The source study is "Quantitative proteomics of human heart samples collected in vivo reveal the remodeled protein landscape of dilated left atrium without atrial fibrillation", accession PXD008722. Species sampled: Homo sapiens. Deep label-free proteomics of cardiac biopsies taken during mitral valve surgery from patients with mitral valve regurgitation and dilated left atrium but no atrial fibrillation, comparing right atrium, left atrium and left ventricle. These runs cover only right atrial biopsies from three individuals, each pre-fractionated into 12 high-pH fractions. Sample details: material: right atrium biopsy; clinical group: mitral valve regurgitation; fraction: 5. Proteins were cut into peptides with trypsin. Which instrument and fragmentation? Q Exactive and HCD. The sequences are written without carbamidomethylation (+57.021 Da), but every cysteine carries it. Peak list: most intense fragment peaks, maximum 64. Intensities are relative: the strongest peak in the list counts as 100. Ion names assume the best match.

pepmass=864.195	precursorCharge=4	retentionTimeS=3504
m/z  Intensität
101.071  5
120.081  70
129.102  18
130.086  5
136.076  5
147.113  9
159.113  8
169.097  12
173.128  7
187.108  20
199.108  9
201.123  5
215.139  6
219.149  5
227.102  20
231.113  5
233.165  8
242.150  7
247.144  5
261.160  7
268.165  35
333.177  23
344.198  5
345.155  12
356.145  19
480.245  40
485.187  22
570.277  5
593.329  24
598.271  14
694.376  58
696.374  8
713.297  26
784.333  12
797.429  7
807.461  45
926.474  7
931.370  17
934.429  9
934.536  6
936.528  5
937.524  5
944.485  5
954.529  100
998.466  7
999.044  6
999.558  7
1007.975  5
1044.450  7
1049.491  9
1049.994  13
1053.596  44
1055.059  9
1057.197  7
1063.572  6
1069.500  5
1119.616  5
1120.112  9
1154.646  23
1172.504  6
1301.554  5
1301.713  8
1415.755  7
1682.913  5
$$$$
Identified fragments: 147.113 y1; 333.177 y3; 480.245 y4; 593.329 y5; 694.376 y6; 807.461 y7; 954.529 y8; 1053.596 y9; 1154.646 y10; 1301.713 y11; 1415.755 y12; 1682.913 y15; 999.044 y18++; 1119.616 y20++; 187.108 b2; 998.466 b9; 1069.500 b10; 129.102 y1-H2O; 130.086 y1-NH3; 169.097 b2-H2O; 268.165 b3-H2O; 159.113 a2; 173.128 internal-TV-CO; 199.108 internal-PE-CO; 201.123 internal-TV; 215.139 internal-LT; 219.149 internal-VF-CO; 227.102 internal-PE; 233.165 internal-FL-CO; 242.150 internal-LQ; 247.144 internal-VF; 261.160 internal-FL; 356.145 internal-PEE; 485.187 internal-PEEE; 598.271 internal-PEEEL; 713.297 internal-PEEELD; 101.071 imm. Q; 120.081 imm. F; 1120.112 y20++ isotope
Proposed peptides:
#1 VSVPEEELDAM(+15.99)LQEGKGPINFTVFLTLFGEK, secure, 99%
Formula: C157H245N35O50S
Calculated mass: 3452.7425 Da
Intensity explained: 80%
Cleavages seen: 17 of 30
From protein: Myosin regulatory light chain 2, atrial isoform (MYL7, Q01449)
Location: 67-97
Organism: Homo sapiens